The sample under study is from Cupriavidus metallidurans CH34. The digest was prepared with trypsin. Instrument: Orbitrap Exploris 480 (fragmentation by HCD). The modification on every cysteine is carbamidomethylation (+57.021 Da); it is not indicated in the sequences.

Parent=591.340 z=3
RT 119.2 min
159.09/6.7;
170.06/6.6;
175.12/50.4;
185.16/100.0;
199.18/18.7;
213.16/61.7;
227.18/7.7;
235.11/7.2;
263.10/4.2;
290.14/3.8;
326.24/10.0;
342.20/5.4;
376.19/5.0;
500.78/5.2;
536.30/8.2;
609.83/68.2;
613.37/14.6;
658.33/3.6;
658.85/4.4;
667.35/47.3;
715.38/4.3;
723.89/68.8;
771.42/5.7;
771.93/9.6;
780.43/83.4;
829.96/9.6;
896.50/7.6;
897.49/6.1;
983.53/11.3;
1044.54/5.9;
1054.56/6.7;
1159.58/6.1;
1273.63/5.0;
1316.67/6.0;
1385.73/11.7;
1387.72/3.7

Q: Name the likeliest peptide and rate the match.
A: LVLLDFASGSRPLIDR
Confidence in the match: 0.99

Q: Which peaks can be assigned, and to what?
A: y(1) at 175.12, y(2) at 290.14, y(5) at 613.37, y(9)^2+ at 500.78, y(10)^2+ at 536.30, y(11)^2+ at 609.83, y(12)^2+ at 667.35, y(13)^2+ at 723.89, y(14)^2+ at 780.43, y(15)^2+ at 829.96, b(2) at 213.16, b(3) at 326.24, y(8)-NH3 at 896.50, y(9)-NH3 at 983.53, y(10)-NH3 at 1054.56, y(12)-H2O^2+ at 658.33, y(13)-NH3^2+ at 715.38, y(14)-H2O^2+ at 771.42, a(2) at 185.16, LL-CO internal at 199.18, LL internal at 227.18, DF-CO internal at 235.11, DF internal at 263.10, LLD internal at 342.20, LDF internal at 376.19

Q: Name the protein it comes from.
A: DNA-binding transcriptional regulator (LysR-family) (Rmet_0528, Q1LR12), residues 193 to 208.

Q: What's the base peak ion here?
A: That peak, m/z 185.16, is a(2): the first 2 residues (LV), charge 1+, minus CO.

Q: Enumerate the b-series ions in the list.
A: b2 and b3.

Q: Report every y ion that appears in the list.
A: y1, y2, y5, y9, y10, y11, y12, y13, y14 and y15.